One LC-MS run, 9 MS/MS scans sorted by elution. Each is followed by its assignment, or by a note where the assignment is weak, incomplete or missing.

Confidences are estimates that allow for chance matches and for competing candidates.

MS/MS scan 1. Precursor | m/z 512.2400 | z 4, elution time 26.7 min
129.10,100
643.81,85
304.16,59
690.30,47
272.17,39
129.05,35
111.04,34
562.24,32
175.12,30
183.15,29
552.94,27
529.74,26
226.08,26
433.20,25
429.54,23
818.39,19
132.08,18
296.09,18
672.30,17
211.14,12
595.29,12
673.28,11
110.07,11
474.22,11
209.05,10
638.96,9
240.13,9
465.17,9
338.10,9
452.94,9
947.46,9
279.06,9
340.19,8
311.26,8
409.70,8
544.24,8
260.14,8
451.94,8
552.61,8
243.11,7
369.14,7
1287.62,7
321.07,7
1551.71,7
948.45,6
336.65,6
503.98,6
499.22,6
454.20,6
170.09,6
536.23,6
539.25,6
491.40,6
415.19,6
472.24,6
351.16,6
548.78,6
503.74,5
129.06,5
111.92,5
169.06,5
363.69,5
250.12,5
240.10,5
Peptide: NQEQ(deam)MKPLEEKQEEER
Posterior probability: 90%
Other candidates: -
Modifications: deamidation on Q4
Molecular formula: C83H136N24O34S
Calculated monoisotopic mass: 2044.9371 Da
Explained intensity: 51%
Peak annotations:
y1	175.12
int PL-CO	183.15
int PL	211.14
b2-NH3	226.08
b2	243.11
int MK	260.14
y2	304.16
y5-H2O^2	336.65
int PLE	340.19
y6^2	409.70
y3-H2O	415.19
y10^3	429.54
y3	433.20
y11^3	472.24
y7^2	474.22
y8-H2O^2	529.74
y4-H2O	544.24
y4	562.24
y9^2	595.29
y10^2	643.81
y5-H2O	672.30
y5-NH3	673.28
y5	690.30
y6	818.39

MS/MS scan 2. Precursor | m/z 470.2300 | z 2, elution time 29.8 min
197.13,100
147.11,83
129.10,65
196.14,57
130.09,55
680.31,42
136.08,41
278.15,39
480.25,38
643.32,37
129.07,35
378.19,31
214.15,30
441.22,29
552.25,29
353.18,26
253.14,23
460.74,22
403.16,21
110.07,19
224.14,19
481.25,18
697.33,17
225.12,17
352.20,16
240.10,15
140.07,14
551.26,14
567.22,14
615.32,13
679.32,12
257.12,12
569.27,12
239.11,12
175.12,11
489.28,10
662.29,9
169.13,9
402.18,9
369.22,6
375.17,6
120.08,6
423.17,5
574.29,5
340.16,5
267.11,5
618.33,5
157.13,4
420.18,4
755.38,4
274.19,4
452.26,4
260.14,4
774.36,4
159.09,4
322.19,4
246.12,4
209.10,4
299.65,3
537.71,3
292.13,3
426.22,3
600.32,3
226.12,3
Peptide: QIQQYMK isolated at M+1
Posterior probability: 80%
Other candidates: Q(deam)IQQYMK - 10%
Peak annotations for the first candidate:
y1-H2O	129.10
y1-NH3	130.09
Imm-Y	136.08
y1	147.11
a2	214.15
b2-H2O	224.14
b2-NH3	225.12
int QQ	257.12
y2-H2O	260.14
y2	278.15
int QY	292.13
b3-H2O	352.20
b3-NH3	353.18
int QQY	420.18
int QYM	423.17
y3	441.22
p-H2O^2	460.74
b4-H2O	480.25
y4-H2O	551.26
y4-NH3	552.25
y4	569.27
b5-H2O	643.32
y5-NH3	680.31
y5	697.33
b6-H2O	774.36

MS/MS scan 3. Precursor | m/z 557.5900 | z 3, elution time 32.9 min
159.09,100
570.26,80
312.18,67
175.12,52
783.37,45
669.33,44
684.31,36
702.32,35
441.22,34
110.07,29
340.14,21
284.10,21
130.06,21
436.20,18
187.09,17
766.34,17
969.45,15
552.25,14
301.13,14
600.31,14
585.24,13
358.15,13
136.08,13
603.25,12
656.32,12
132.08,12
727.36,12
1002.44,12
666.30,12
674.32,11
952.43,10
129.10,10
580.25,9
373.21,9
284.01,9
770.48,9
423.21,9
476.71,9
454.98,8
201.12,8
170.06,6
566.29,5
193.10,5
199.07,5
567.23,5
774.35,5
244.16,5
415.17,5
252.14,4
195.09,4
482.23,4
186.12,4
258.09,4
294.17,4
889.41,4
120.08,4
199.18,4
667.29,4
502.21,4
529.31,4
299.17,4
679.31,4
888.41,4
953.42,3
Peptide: GYHGSTVWNVEEHR
Posterior probability: 99%
Other candidates: -
Modifications: none
Molecular formula: C73H103N23O23
Calculated monoisotopic mass: 1669.7597 Da
Explained intensity: 73%
Peak annotations:
Imm-H	110.07
Imm-Y	136.08
Imm-W	159.09
y1	175.12
a2	193.10
int HG	195.09
int TV	201.12
y2-H2O	294.17
int YH	301.13
y2	312.18
b3-H2O	340.14
b3	358.15
b4	415.17
y3-H2O	423.21
y3	441.22
y7-NH3^2	476.71
b5	502.21
y4-H2O	552.25
y4	570.26
b6-H2O	585.24
b6	603.25
y5	669.33
a7	674.32
b7-H2O	684.31
b7	702.32
y6-NH3	766.34
y6	783.37
y7-NH3	952.43
y7	969.45
b9	1002.44

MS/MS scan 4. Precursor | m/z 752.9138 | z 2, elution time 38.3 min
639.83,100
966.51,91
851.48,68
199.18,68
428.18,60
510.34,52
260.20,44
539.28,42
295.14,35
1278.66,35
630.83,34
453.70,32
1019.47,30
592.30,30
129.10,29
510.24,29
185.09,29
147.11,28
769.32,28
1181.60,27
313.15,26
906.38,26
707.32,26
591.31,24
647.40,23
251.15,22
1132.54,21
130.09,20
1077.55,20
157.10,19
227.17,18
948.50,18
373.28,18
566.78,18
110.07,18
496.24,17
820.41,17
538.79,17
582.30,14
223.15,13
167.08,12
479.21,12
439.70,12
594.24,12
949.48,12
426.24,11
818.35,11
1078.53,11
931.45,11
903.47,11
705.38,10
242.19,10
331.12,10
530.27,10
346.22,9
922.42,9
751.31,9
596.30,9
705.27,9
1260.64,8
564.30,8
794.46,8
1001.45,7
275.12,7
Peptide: LLPSQN(deam)GFHHILK
Posterior probability: 99%
Other candidates: -
Modifications: deamidation on N6
Molecular formula: C70H109N19O18
Calculated monoisotopic mass: 1503.8198 Da
Explained intensity: 73%
Peak annotations:
Imm-H	110.07
y1-H2O	129.10
y1-NH3	130.09
y1	147.11
int PS-CO	157.10
int PS-H2O	167.08
int PS	185.09
a2	199.18
int HI-CO	223.15
b2	227.17
y2-H2O	242.19
int HI	251.15
y2	260.20
int HH	275.12
int PSQ-H2O	295.14
int PSQ	313.15
int SQN(deam)	331.12
y3	373.28
y7^2	426.24
int PSQN(deam)	428.18
int GFHH	479.21
y4	510.34
y9-NH3^2	539.28
b10^2	566.78
y10-H2O^2	582.30
y10^2	591.31
y11-H2O^2	630.83
y11^2	639.83
y5	647.40
y6	794.46
y7	851.48
y8-NH3	949.48
y8	966.51
y9-NH3	1077.55
b10	1132.54
y10	1181.60
y11-H2O	1260.64
y11	1278.66

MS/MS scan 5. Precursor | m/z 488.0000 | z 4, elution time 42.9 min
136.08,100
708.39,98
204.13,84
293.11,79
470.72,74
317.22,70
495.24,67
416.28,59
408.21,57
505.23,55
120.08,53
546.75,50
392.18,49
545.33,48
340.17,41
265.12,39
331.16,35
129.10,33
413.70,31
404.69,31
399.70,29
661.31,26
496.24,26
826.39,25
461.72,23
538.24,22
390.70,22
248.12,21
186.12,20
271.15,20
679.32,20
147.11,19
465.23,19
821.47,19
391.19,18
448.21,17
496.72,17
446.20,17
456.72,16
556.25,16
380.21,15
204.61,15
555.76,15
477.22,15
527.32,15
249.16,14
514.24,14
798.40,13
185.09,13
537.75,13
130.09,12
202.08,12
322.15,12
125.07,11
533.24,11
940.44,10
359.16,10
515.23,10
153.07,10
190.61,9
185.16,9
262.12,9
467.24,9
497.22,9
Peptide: RNHSPSFNSTIYEVIGK
Posterior probability: 99%
Other candidates: -
Modifications: none
Molecular formula: C86H133N25O27
Calculated monoisotopic mass: 1947.9803 Da
Explained intensity: 81%
Peak annotations:
Imm-F	120.08
y1-H2O	129.10
y1-NH3	130.09
Imm-Y	136.08
y1	147.11
int SP	185.09
y2-H2O	186.12
y2	204.13
b3^2	204.61
b4^2	248.12
int FN	262.12
int YE-CO	265.12
b2	271.15
int YE	293.11
y3	317.22
b6-H2O^2	331.16
b6^2	340.17
a3	380.21
int YEV	392.18
b7-H2O^2	404.69
b3	408.21
b7^2	413.70
y4	416.28
int PSFN	446.20
b8-H2O^2	461.72
int STIY	465.23
a4	467.24
b8^2	470.72
b4	495.24
b9-H2O^2	505.23
b9^2	514.24
y5-H2O	527.32
int PSFNS	533.24
y5	545.33
b10-H2O^2	555.76
b10-H2O^2 isotope	556.25
b6-H2O	661.31
b6	679.32
y6	708.39
a7	798.40
y7	821.47
b7	826.39
b8	940.44

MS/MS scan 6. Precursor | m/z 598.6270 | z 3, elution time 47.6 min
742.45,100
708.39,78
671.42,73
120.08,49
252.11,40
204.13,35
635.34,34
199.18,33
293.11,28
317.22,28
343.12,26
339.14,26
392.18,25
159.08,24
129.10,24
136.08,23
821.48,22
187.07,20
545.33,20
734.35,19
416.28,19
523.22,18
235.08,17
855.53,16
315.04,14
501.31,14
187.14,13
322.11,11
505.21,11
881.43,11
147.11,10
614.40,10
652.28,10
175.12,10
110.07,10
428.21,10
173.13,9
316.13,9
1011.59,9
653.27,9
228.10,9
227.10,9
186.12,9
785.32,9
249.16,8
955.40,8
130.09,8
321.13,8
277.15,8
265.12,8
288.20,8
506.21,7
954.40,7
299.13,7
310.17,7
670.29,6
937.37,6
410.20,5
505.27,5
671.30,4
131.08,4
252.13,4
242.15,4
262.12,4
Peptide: NHSPSFN(deam)STIYEVIGK
Posterior probability: 98%
Other candidates: -
Modifications: deamidation on N7
Molecular formula: C80H120N20O27
Calculated monoisotopic mass: 1792.8632 Da
Explained intensity: 51%
Peak annotations:
Imm-H	110.07
Imm-F	120.08
y1-H2O	129.10
y1-NH3	130.09
Imm-Y	136.08
y1	147.11
y2-H2O	186.12
y2	204.13
b2-NH3	235.08
int IY-CO	249.16
b2	252.11
b5^2	262.12
int YE-CO	265.12
int IY	277.15
int YE	293.11
y3	317.22
b3-H2O	321.13
b3-NH3	322.11
b3	339.14
int YEV	392.18
y4	416.28
b5-H2O	505.21
b5	523.22
y5	545.33
b6-H2O	652.28
b6	670.29
y6	708.39
b7	785.32
y7	821.48

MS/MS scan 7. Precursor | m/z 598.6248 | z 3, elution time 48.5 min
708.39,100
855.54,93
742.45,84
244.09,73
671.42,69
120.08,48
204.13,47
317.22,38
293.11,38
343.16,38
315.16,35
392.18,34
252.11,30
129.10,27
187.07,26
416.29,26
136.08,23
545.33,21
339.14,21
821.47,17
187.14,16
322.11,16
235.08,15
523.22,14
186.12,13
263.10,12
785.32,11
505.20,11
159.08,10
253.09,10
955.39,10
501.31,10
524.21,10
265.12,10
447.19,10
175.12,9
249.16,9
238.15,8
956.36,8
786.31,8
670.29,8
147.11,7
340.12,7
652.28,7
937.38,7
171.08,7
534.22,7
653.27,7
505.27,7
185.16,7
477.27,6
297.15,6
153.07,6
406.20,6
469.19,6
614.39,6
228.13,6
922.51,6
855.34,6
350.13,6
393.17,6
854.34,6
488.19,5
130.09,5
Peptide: NHSPSFN(deam)STIYEVIGK
Posterior probability: 99%
Other candidates: -
Modifications: deamidation on N7
Molecular formula: C80H120N20O27
Calculated monoisotopic mass: 1792.8632 Da
Explained intensity: 47%
Peak annotations:
Imm-F	120.08
y1-H2O	129.10
y1-NH3	130.09
Imm-Y	136.08
y1	147.11
y2-H2O	186.12
y2	204.13
b2-NH3	235.08
b2	252.11
y3	317.22
b3-NH3	322.11
b3	339.14
int SFN(deam)	350.13
int YEV	392.18
int IYE	406.20
y4	416.29
int PSFN(deam)	447.19
int IYEV	505.27
b5	523.22
int PSFN(deam)S	534.22
y5	545.33
b6-H2O	652.28
b6-NH3	653.27
b6	670.29
y6	708.39
b7	785.32
y7	821.47
b8-H2O	854.34
b8-H2O isotope	855.34
y8	922.51
b9-H2O	955.39

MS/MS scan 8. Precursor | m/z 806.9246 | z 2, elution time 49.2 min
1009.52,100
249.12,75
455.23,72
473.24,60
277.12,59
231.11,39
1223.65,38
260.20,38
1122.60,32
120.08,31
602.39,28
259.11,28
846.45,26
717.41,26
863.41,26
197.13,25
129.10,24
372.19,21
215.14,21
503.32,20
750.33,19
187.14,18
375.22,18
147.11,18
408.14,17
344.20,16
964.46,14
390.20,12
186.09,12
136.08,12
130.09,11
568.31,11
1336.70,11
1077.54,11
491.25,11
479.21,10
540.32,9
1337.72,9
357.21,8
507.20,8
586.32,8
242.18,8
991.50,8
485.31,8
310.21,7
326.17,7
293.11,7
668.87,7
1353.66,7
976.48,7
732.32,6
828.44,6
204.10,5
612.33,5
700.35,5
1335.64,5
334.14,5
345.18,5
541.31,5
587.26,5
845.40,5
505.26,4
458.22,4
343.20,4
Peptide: EFLTIYEDVKDLK
Posterior probability: 99%
Other candidates: -
Modifications: none
Molecular formula: C75H117N15O24
Calculated monoisotopic mass: 1611.8396 Da
Explained intensity: 73%
Peak annotations:
Imm-F	120.08
y1-H2O	129.10
y1-NH3	130.09
Imm-Y	136.08
y1	147.11
int LT-CO	187.14
int LT-H2O	197.13
int LT	215.14
y2-H2O	242.18
a2	249.12
b2-H2O	259.11
y2	260.20
b2	277.12
int YE	293.11
int DVK	343.20
y3-H2O	357.21
b3-H2O	372.19
y3	375.22
b3	390.20
int YED	408.14
int DVKD	458.22
b4-H2O	473.24
y4-H2O	485.31
b4	491.25
y4	503.32
y8^2	505.26
int YEDV	507.20
b5-H2O	586.32
y5	602.39
y10^2	612.33
y11^2	668.87
y6	717.41
y7-H2O	828.44
y7	846.45
y8-H2O	991.50
y8	1009.52
y9	1122.60
y10	1223.65
b11-H2O	1335.64
b11	1353.66

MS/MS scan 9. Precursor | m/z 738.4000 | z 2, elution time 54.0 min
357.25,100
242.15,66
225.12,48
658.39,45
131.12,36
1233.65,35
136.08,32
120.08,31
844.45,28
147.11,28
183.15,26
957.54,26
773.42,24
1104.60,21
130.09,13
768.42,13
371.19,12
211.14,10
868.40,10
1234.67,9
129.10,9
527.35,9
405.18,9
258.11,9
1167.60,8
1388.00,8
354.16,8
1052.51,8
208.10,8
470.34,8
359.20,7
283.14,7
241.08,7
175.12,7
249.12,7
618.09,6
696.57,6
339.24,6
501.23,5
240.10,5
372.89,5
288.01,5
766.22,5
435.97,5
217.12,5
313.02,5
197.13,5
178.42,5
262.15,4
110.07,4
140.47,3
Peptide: LQEFLADMGLPLK isolated at M+1
Posterior probability: 90%
Other candidates: -
Modifications: none
Molecular formula: C68H111N15O19S
Calculated monoisotopic mass: 1473.7901 Da
Explained intensity: 71%
Peak annotations:
Imm-F	120.08
y1-H2O	129.10
y1-NH3	130.09
y1	147.11
int LP-CO	183.15
int LP	211.14
b2-NH3	225.12
int QE-H2O	240.10
b2	242.15
int QE	258.11
y3-H2O	339.24
b3-NH3	354.16
y3	357.25
b3	371.19
int QEF	405.18
y4	470.34
b4-NH3	501.23
y5	527.35
y6	658.39
y7	773.42
y8	844.45
y9	957.54
y10	1104.60
y11	1233.65

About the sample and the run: Species sampled: Homo sapiens. Protease for the digest: trypsin. The fragments were produced by HCD.